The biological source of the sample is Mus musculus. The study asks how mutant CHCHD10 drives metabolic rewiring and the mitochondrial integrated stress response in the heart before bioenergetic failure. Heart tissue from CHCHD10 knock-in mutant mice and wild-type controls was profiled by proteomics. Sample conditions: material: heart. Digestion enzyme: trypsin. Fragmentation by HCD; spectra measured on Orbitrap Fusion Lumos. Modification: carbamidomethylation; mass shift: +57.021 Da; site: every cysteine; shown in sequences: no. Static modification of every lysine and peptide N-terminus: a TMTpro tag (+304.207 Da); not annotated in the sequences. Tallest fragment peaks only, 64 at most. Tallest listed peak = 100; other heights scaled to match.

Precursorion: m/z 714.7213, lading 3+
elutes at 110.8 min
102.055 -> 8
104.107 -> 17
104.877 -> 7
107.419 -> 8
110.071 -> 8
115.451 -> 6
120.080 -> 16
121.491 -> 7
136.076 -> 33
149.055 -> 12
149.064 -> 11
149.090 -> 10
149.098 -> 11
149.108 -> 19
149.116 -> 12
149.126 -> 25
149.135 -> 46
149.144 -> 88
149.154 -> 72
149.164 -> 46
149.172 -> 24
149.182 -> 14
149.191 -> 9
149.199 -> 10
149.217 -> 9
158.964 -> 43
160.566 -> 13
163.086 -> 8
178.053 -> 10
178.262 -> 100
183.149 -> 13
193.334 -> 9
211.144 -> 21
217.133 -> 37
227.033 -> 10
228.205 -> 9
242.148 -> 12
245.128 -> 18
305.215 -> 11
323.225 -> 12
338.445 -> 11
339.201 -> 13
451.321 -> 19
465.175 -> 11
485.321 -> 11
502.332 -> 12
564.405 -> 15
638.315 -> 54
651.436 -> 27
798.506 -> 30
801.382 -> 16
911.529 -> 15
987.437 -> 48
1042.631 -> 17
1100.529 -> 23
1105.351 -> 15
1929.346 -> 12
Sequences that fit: {"SDMYEGLPFFSKL": "99%"}
PTMs: only the fixed ones
Chemical formula: C88[13C]14H154N16[15N]4O27S
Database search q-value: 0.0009
Source protein: Calcium-independent phospholipase A2-gamma (Pnpla8, Q8K1N1)
Taxon: Mus musculus
Precursor neutral mass: 2141.142 Da
Order taken from the database: S1-M3, E5-G6, P8-F9, K12-L13
Assigned peaks: [(102.055, "immonium E"), (120.080, "immonium F"), (136.076, "immonium Y"), (305.215, "intact tag"), (564.405, "y2"), (638.315, "b3"), (651.436, "y3"), (798.506, "y4"), (801.382, "b4"), (911.529, "int PFFSK"), (987.437, "b6"), (1042.631, "y6"), (1100.529, "b7")]